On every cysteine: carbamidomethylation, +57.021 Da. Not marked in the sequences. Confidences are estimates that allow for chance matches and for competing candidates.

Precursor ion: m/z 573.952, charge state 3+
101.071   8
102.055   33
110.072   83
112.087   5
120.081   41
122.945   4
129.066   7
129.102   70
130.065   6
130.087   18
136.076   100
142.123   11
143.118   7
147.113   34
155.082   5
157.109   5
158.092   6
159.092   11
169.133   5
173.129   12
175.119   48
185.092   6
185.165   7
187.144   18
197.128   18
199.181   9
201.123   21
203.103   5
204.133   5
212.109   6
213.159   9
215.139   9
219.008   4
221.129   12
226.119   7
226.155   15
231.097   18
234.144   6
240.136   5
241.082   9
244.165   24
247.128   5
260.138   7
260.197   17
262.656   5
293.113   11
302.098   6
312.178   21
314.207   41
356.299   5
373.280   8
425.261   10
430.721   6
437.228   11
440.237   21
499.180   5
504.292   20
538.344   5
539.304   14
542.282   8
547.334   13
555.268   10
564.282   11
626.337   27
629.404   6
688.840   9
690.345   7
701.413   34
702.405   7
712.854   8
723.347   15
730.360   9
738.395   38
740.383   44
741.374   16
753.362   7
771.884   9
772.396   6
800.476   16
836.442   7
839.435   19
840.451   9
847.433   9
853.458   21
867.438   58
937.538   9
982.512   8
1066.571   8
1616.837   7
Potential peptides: {"ITEYM(+15.99)EHVYLIHR": "good"}
PTMs: oxidation on M5
Share of listed intensity explained: 32%
Bonds covered: 10 of 12
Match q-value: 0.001
Protein's organism: Homo sapiens
Measured neutral mass: 1718.834 Da
Fragment annotation: 175.119 y1 | 312.178 y2 | 425.261 y3 | 538.344 y4 | 701.413 y5 | 800.476 y6 | 937.538 y7 | 1066.571 y8 | 688.840 y10^2+ | 753.362 y11^2+ | 215.139 b2 | 157.109 y1-18 | 158.092 y1-17 | 197.128 b2-18 | 187.144 a2 | 102.055 E immonium | 110.072 H immonium | 112.087 R-17 immonium | 136.076 Y immonium

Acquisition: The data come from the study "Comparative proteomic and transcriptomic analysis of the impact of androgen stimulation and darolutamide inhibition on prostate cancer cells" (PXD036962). Organism(s): Homo sapiens. VCaP cells lysed in 5% SDS, trypsin digestion (S-trap), high-pH reverse phase fractionation into 6 fractions, 2 h nanoLC-MS/MS on Q Exactive Plus, label-free quantification with MaxQuant. The digestion used trypsin. The fragmentation method was HCD, and the measurements were made on Q Exactive Plus.